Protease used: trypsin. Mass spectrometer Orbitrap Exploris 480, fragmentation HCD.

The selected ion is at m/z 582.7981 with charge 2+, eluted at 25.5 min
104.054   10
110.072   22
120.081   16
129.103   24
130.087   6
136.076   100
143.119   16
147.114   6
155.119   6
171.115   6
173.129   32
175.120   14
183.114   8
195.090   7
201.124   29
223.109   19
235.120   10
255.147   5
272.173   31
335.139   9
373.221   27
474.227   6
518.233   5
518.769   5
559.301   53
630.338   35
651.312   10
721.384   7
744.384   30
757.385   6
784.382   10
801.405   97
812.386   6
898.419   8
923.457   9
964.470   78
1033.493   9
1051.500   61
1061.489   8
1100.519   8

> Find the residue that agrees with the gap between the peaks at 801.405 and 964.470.
Difference 163.065, in line with tyrosine (Y) (residue mass 163.063).

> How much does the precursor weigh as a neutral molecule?
1163.582 Da [(m/z − 1.00728) × 2].

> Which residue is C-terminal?
Arginine, symbol R.

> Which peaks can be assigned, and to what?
{"Imm-Y": 136.08, "a2": 173.13, "y1": 175.12, "b2-H2O": 183.11, "b2": 201.12, "y2-NH3": 255.15, "y2": 272.17, "internal YGN": 335.14, "y3": 373.22, "y8-NH3 2+": 474.23, "y4": 559.30, "y5": 630.34, "y6": 744.38, "y7-NH3": 784.38, "y7": 801.41, "y8": 964.47, "y9-H2O": 1033.49, "y9": 1051.50}

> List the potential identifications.
LSYGNAWTPR, 99%

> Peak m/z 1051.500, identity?
m/z 1051.500 is labelled y9, which refers to the last 9 residues (SYGNAWTPR), charge 1+.